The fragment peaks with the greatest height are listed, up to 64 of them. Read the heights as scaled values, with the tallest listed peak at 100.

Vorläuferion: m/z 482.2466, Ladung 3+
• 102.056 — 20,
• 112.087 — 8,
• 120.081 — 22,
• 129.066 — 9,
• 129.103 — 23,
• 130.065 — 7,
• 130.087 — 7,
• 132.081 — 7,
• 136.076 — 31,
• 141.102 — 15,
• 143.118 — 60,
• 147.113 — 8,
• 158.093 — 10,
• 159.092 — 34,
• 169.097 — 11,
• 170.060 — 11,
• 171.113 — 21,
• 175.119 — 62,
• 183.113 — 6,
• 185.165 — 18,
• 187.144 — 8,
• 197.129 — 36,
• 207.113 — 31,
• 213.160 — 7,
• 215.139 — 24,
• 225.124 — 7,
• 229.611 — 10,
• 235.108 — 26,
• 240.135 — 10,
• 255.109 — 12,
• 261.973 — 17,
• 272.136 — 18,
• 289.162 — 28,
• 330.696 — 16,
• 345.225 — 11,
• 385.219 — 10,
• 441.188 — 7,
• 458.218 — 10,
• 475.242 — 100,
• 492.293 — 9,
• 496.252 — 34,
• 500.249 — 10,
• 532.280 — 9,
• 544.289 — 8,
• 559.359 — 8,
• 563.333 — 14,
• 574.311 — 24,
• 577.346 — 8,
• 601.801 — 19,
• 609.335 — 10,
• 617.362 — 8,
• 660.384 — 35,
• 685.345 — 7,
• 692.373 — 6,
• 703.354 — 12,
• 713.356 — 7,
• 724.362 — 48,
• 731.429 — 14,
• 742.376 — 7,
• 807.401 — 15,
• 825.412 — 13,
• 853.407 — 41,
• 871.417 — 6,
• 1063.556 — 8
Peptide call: EIDRLDEVWNR
How sure: firm
Mods: none | Molecular formula: C62H97N19O21 | Monoisotopic mass: 1443.7106 Da | Mass error: +5.1 ppm | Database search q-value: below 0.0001 | Protein match: DNA-directed RNA polymerase subunit beta' (rpoC, A0ABY6I9X6) | Protein positions: 215-225 | Precursor neutral mass: 1443.718 Da | Stretches of unproven order: E1-I2, R4-D6
Peak assignments:
- 102.056: a1
- 112.087: immonium R-NH3
- 158.093: y1-NH3
- 159.092: immonium W
- 175.119: y1
- 215.139: a2
- 225.124: b2-H2O
- 229.611: y3-NH3²⁺
- 272.136: y2-NH3
- 289.162: y2
- 385.219: IDR internal
- 458.218: y3-NH3
- 475.242: y3
- 496.252: b4-H2O
- 500.249: DRLD internal
- 544.289: y8²⁺
- 574.311: y4
- 601.801: y9²⁺
- 609.335: b5-H2O
- 685.345: y5-H2O
- 703.354: y5
- 724.362: b6-H2O
- 742.376: b6
- 853.407: b7-H2O
- 871.417: b7

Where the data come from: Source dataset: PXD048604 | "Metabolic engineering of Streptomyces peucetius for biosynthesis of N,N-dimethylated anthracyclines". The sample was sourced from Streptomyces peucetius subsp. caesius. Protease for the digest: trypsin. Mass spectrometer: Q Exactive HF. Fragmentation method: HCD.